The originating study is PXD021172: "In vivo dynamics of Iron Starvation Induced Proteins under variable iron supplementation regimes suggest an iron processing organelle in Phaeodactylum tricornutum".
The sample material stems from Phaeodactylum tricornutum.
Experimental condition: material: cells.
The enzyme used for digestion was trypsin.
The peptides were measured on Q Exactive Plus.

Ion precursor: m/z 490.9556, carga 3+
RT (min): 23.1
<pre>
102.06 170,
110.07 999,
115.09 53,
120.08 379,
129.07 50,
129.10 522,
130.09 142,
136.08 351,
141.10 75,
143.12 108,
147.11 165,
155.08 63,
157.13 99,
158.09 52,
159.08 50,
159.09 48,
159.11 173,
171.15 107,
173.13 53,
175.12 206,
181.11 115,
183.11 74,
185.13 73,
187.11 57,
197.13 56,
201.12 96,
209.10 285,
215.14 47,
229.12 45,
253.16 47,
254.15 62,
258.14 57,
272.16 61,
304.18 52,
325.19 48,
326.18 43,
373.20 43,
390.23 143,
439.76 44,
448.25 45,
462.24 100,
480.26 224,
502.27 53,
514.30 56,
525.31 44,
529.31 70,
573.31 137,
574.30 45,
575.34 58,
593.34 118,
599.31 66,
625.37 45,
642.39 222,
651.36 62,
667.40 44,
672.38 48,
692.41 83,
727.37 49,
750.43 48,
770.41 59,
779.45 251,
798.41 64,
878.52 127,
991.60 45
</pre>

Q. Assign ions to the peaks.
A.
* 147.11 = y1 +K
* 373.20 = y3 +PE
* 187.11 = y3²⁺
* 529.31 = y4 +R
* 642.39 = y5 +L
* 779.45 = y6 +H
* 390.23 = y6²⁺
* 878.52 = y7 +V
* 439.76 = y7²⁺
* 991.60 = y8 +I
* 575.34 = y10²⁺ +SA
* 667.40 = y12²⁺ +AL
* 209.10 = b2 +HA
* 480.26 = b5 +LSA
* 593.34 = b6 +I
* 692.41 = b7 +V
* 129.10 = y1-H2O
* 130.09 = y1-NH3
* 258.14 = y2-H2O
* 625.37 = y5-NH3
* 304.18 = b3-H2O
* 462.24 = b5-H2O
* 181.11 = a2
* 157.13 = internal AL-CO
* 159.08 = internal SA
* 173.13 = internal LS-CO
* 183.11 = internal LS-H2O
* 185.13 = internal AL
* 201.12 = internal LS
* 102.06 = E immonium
* 110.07 = H immonium

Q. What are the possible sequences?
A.
#1 HALSAIVHLRPEK [99%]

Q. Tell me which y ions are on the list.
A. y1, y3, y4, y5, y6, y7, y8, y10 and y12.

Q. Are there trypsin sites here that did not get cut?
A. No site was missed.

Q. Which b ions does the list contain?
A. b2, b5, b6 and b7.

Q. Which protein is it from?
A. P1B, P type ATPase (ATPase5-1B, B7G6B2), residues 214 to 226; the same sequence is also encoded elsewhere (other genes: 2).